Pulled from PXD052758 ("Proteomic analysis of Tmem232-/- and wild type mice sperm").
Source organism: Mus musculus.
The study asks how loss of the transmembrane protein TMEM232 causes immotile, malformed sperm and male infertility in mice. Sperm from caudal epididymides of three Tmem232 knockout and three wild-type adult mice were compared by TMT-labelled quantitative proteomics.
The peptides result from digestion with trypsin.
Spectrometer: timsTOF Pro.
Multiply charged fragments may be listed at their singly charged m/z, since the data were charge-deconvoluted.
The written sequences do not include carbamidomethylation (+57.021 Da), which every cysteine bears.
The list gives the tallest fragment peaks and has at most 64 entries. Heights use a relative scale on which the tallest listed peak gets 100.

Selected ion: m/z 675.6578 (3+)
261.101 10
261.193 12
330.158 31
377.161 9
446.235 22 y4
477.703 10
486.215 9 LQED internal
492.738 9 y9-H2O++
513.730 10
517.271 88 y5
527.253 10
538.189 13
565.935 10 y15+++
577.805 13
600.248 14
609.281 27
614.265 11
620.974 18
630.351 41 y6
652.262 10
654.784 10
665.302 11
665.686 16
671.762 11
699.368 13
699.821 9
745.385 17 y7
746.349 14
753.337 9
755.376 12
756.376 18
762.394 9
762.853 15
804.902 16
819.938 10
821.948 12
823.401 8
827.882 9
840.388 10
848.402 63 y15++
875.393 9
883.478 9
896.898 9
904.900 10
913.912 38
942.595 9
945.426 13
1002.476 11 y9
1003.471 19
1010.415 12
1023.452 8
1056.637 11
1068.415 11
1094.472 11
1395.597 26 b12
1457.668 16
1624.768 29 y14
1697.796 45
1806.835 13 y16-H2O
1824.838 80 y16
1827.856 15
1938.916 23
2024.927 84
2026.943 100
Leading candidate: SLEADLMQLQEDLAAAER with a sodium ion in place of a proton (+21.982 Da) (unlocalised)
ID confidence: 40%
Neutral mass: 2023.952 Da